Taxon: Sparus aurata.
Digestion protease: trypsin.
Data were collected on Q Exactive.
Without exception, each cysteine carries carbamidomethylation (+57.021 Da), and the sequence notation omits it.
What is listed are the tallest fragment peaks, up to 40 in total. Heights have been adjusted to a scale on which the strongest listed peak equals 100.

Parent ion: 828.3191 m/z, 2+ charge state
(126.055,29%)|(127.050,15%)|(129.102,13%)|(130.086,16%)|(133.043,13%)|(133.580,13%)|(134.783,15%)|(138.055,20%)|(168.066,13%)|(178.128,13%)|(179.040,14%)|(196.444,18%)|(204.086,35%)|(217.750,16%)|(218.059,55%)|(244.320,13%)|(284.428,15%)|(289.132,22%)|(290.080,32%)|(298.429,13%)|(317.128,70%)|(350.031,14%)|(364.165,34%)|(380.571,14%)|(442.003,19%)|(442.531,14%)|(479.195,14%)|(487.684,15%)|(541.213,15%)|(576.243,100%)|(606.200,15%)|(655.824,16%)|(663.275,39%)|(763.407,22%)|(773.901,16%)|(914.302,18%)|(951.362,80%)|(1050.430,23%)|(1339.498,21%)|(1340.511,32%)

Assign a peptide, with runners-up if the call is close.
CGVCEVCQSPDCGK
Estimated confidence: 99%

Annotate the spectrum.
- y1-H2O, 129.102
- y1-NH3, 130.086
- a1, 133.043
- b2, 218.059
- a3, 289.132
- internal CE, 290.080
- b3, 317.128
- y3, 364.165
- y4, 479.195
- y5, 576.243
- b5, 606.200
- y6, 663.275
- y8, 951.362
- y9, 1050.430
- y11, 1339.498
- y11 13C, 1340.511

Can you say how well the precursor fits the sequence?
Calculated m/z 828.3177 implies an error of +1.7 ppm.

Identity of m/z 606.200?
Peak m/z 606.200 -> b5: the first 5 residues (CGVCE), charge 1+.

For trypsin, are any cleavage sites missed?
Missed cleavages: none.

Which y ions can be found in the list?
y3, y4, y5, y6, y8, y9 and y11.